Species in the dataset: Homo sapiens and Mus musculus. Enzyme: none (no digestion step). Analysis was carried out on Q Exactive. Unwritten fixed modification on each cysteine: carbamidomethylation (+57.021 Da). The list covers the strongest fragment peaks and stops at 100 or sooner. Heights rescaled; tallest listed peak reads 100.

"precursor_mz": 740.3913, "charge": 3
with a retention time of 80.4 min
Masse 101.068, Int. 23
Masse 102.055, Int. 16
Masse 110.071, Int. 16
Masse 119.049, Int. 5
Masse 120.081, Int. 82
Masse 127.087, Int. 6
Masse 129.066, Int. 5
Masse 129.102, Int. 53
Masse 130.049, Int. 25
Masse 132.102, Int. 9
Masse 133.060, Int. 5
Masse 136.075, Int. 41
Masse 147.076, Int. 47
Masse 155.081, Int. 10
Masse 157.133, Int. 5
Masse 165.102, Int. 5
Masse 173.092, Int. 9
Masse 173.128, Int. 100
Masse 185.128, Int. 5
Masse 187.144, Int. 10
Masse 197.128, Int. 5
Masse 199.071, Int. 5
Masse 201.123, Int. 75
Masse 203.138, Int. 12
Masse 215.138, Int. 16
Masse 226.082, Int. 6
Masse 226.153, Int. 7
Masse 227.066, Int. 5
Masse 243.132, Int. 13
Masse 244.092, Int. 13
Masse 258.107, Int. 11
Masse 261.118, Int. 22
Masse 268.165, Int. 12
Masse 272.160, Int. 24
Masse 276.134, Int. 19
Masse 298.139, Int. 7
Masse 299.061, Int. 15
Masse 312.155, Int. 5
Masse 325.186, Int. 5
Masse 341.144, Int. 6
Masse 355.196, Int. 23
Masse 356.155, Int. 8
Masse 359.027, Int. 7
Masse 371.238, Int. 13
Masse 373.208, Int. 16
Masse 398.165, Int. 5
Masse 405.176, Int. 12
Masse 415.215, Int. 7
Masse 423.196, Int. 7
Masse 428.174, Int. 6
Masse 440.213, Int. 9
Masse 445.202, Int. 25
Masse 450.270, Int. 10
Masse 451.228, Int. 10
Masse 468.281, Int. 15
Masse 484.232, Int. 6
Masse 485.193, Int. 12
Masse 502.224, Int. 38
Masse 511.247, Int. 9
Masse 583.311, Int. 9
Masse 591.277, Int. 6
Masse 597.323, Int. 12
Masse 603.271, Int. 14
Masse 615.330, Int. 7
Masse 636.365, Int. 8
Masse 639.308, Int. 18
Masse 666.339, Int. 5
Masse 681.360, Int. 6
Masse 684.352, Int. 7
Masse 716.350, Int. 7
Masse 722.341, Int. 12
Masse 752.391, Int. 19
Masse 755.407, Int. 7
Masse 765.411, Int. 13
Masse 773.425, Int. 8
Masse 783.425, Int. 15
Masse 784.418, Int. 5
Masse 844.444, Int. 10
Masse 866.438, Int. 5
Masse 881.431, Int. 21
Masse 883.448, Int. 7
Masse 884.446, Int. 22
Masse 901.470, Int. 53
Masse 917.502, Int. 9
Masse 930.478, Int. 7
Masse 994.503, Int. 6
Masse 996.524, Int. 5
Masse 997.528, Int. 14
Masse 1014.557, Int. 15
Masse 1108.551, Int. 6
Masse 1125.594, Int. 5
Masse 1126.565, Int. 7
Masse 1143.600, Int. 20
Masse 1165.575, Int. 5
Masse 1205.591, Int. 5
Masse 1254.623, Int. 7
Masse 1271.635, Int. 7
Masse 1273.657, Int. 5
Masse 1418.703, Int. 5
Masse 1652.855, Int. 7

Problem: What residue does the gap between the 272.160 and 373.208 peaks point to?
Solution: A residue mass of 101.048, that of threonine (T), matches the observed gap of 101.048.

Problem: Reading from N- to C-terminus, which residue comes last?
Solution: Glutamine (Q)

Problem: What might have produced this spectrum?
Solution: SLATLESVFQELGKLTGPSNQ
Probability: 99%

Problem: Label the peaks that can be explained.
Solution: 147.076 y1, 261.118 y2, 445.202 y4, 502.224 y5, 603.271 y6, 716.350 y7, 844.444 y8, 901.470 y9, 1014.557 y10, 1143.600 y11, 1271.635 y12, 1418.703 y13, 201.123 b2, 272.160 b3, 373.208 b4, 615.330 b6, 1205.591 b11, 129.066 y1-H2O, 130.049 y1-NH3, 244.092 y2-NH3, 428.174 y4-NH3, 485.193 y5-NH3, 883.448 y9-H2O, 884.446 y9-NH3, 997.528 y10-NH3, 1125.594 y11-H2O, 1126.565 y11-NH3, 1254.623 y12-NH3, 355.196 b4-H2O, 468.281 b5-H2O, 597.323 b6-H2O, 684.352 b7-H2O, 783.425 b8-H2O, 930.478 b9-H2O, 173.128 a2, 127.087 int GP-CO, 155.081 int GP, 157.133 int LA-CO, 173.092 int AT, 185.128 int LA, 187.144 int TL-CO, 197.128 int TL-H2O, 215.138 int TL, 243.132 int LE, 258.107 int QE, 276.134 int FQ, 356.155 int GPSN, 405.176 int FQE, 415.215 int ATLE, 102.055 imm. E, 120.081 imm. F

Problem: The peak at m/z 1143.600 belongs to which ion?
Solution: mz=1143.600; ion=y11; description=the last 11 residues (ELGKLTGPSNQ), charge 1+